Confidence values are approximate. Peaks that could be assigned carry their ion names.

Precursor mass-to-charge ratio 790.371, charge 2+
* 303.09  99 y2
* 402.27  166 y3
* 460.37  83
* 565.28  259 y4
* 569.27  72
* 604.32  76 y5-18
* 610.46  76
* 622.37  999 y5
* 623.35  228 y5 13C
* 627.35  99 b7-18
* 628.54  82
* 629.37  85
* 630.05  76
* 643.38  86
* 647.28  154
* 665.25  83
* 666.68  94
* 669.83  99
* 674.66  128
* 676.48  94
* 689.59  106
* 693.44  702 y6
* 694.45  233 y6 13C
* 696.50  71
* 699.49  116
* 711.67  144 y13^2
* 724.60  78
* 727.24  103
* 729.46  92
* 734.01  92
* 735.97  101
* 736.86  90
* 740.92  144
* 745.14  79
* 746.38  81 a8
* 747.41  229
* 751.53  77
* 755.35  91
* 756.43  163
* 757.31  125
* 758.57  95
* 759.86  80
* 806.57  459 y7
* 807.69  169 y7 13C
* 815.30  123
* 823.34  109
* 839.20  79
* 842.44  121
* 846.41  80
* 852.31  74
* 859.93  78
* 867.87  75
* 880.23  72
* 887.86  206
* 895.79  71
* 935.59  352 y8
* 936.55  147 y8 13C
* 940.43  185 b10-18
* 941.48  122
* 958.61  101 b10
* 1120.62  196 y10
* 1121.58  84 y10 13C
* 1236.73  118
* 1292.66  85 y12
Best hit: TGEGDGQELAGYVQR
Confidence: 99%
Molecular formula: C65H102N20O26; Explained intensity: 52%; Bond coverage: 10 of 14; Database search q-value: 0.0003; Measured neutral mass: 1578.727 Da

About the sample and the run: Organisms in this study: Triticum aestivum and [Pennisetum] glaucum subsp. monodii. SDS/phenol protein extraction, SDS-PAGE pre-fractionation, in-gel trypsin digestion; 1 µg peptides on EASY-Spray C18 50 cm column, 90 min gradient, nESI-MS/MS on LTQ Orbitrap Elite, top-20 CID data-dependent acquisition; NSAF label-free quantification. For digestion, trypsin was used. Mass spectrometer: LTQ Orbitrap Elite. Fragmentation method: CID. The fragment scans are low resolution (about ±0.5 m/z).